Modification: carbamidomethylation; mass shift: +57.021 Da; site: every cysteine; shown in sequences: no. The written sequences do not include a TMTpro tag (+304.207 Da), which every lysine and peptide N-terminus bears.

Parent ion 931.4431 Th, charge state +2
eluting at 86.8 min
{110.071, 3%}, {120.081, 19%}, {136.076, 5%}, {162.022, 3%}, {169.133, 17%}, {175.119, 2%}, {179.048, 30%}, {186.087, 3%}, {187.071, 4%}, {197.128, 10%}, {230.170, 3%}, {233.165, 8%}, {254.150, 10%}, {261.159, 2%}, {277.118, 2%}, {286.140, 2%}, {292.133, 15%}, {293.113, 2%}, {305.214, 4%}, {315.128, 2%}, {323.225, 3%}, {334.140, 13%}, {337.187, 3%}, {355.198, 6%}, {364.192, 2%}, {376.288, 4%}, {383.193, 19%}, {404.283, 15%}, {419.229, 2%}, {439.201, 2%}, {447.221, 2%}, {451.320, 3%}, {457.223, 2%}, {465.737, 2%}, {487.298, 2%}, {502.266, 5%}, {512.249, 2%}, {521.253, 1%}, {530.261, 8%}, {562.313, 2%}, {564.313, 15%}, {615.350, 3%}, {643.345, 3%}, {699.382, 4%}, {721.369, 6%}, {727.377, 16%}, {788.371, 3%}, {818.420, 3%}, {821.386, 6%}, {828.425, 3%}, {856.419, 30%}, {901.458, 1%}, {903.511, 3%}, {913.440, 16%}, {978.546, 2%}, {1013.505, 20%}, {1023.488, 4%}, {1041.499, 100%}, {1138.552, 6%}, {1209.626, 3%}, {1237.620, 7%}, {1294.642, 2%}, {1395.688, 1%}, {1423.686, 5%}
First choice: VCYEGQPVGEFIC
Confidence: high
Modifications: only the fixed ones
Chemical formula: C76[13C]7H125N17[15N]2O25S2
Theoretical neutral mass: 1860.8711 Da
Intensity explained: 87%
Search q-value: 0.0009
Organism: Rattus norvegicus
Neutral mass: 1860.872 Da
Cleavage: one end was not made by the enzyme
Fragment annotation: 120.081 F immonium | 136.076 Y immonium | 169.133 PV-CO internal | 179.048 y1 | 186.087 GQ internal | 187.071 EG internal | 197.128 PV internal | 233.165 FI-CO internal | 254.150 PVG internal | 261.159 FI internal | 277.118 EF internal | 286.140 VGE internal | 292.133 y2 | 293.113 YE internal | 305.214 whole tag | 315.128 EGQ internal | 334.140 GEF internal | 376.288 a1 | 383.193 PVGE internal | 404.283 b1 | 439.201 y3 | 447.221 GEFI internal | 530.261 PVGEF internal | 564.313 b2 | 643.345 PVGEFI internal | 699.382 a3 | 727.377 b3 | 821.386 y7 | 828.425 a4 | 856.419 b4 | 913.440 b5 | 1013.505 a6 | 1023.488 b6-H2O | 1041.499 b6 | 1138.552 b7 | 1209.626 a8 | 1237.620 b8 | 1294.642 b9 | 1395.688 a10 | 1423.686 b10

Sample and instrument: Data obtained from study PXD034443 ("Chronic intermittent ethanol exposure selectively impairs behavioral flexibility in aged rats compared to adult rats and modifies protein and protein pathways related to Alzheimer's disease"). Source organism: Rattus norvegicus. Recorded for this sample: material: hippocampus; time: young adult (8 weeks old at start); tmt mix: ethanol gavage and water gavage rats; fraction: 17. The digest was prepared with trypsin. Source instrument: Q Exactive HF.